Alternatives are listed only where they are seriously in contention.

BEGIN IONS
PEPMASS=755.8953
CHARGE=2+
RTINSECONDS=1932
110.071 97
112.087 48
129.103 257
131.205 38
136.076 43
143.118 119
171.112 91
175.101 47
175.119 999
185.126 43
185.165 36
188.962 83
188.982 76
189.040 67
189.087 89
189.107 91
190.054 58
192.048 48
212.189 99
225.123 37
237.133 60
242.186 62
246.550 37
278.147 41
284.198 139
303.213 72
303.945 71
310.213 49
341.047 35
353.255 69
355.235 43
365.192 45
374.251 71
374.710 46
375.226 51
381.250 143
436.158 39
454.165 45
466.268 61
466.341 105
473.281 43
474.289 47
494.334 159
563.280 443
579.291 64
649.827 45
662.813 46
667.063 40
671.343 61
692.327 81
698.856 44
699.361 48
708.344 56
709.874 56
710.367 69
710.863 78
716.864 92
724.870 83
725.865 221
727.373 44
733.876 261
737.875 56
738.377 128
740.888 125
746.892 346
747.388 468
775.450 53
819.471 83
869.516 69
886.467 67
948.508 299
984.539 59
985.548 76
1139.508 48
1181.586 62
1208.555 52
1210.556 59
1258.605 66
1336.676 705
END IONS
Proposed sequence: GILAADESTGSIAKR plus a sodium ion in place of a proton (+21.982 Da), site not determined
Posterior probability: 0.90
Other possibilities: n/a
Precursor neutral mass: 1509.776 Da
What each peak is:
- 112.087: Imm-R-NH3
- 143.118: a2
- 171.112: b2
- 175.119: y1
- 185.126: LA internal
- 189.087: ST internal
- 284.198: b3
- 303.213: y2
- 355.235: b4
- 374.251: y3
- 563.280: b6
- 692.327: b7
- 727.373: y14 2+
- 746.892: parent-H2O 2+
- 747.388: parent-NH3 2+
- 819.471: y8
- 948.508: y9
- 1208.555: b13
- 1210.556: y12-NH3
- 1336.676: b14

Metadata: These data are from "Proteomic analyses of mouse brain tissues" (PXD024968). organism=Mus musculus. Proteolytic enzyme: trypsin. These are HCD spectra acquired on Q Exactive HF.